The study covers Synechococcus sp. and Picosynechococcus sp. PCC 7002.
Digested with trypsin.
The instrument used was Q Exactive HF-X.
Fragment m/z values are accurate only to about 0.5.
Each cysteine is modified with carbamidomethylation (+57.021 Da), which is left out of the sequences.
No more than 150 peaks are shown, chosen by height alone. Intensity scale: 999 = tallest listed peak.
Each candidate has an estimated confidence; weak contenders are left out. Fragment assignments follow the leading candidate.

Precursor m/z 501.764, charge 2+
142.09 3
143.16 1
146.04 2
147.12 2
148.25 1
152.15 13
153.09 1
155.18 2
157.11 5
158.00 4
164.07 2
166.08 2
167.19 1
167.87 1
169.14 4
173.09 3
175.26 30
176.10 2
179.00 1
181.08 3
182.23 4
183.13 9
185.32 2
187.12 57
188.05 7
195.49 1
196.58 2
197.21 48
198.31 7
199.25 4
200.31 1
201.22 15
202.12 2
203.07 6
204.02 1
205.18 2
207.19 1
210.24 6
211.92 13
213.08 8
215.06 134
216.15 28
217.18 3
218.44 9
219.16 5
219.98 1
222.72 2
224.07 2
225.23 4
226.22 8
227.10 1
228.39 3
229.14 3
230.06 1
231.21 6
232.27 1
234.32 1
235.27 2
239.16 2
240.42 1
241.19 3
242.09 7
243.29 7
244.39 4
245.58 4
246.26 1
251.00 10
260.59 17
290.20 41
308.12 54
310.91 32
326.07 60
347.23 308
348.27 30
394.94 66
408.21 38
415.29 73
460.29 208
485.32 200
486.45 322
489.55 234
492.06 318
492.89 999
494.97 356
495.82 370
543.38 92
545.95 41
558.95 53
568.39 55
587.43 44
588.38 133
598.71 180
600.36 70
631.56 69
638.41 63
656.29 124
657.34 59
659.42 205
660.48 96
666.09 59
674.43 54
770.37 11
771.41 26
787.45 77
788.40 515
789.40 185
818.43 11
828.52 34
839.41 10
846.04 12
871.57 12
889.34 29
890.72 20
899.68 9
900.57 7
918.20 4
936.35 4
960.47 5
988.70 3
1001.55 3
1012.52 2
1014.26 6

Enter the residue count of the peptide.
Its length is 9 residues.

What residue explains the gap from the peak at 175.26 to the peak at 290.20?
Here the gap is 114.94, a match for aspartate (D) with its residue mass of 115.03.

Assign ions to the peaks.
y1 +R: 175.26
y2 +D: 290.20
y3 +G: 347.23
y4 +I: 460.29
y5 +Q: 588.38
y6 +A: 659.42
y7 +E: 788.40
y7²⁺: 394.94
b2 +LT: 215.06
b4 +EA: 415.29
b5 +Q: 543.38
b6 +I: 656.29
b8 +GD: 828.52
y7-NH3: 771.41
b2-H2O: 197.21
b6-H2O: 638.41
a2: 187.12
parent-H2O²⁺: 492.89
b6 13C: 657.34
y6 13C: 660.48
y7 13C: 789.40

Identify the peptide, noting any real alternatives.
LTEAQIGDR
Reliability: near certain

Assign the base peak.
Peak m/z 492.89 -> parent-H2O²⁺: the whole peptide after loss of water.

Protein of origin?
Elongation factor P (efp, B1XKV1, Picosynechococcus sp.), residues 93 to 101.

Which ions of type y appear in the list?
y1, y2, y3, y4, y5, y6 and y7.

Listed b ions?
b2, b4, b5, b6 and b8.